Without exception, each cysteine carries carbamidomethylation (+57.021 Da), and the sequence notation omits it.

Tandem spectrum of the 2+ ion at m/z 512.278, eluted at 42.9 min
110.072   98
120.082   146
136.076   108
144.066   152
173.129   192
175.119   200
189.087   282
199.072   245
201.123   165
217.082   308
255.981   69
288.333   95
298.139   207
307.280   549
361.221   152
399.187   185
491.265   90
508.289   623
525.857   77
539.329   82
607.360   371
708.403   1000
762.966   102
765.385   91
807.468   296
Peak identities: y6+ at 708.40, y4+ at 508.29, y5+ at 607.36, b2+ at 217.08, y7+ at 807.47, a2+ at 189.09, b2-H2O+ at 199.07, b3-H2O+ at 298.14, y1+ at 175.12, int TV-CO at 173.13, b4-H2O+ at 399.19, int TV at 201.12, y3+ at 361.22, immonium F at 120.08, y4-NH3+ at 491.27
Proposed peptides:
1) DTVTVFSVR, 0.99
Calculated mass: 1022.5397 Da; Explained intensity: 76%; Cleavages seen: 6 of 8; Measured neutral mass: 1022.541 Da; Residues whose order the peaks leave open: D1-T2, S7-V8

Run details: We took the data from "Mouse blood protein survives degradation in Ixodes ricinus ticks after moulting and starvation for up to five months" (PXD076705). The sample was sourced from Ixodes ricinus. Sample conditions: material: whole tick protein extract (pooled ticks). The digest was prepared with trypsin. Note that the data were acquired on Q Exactive HF with HCD fragmentation.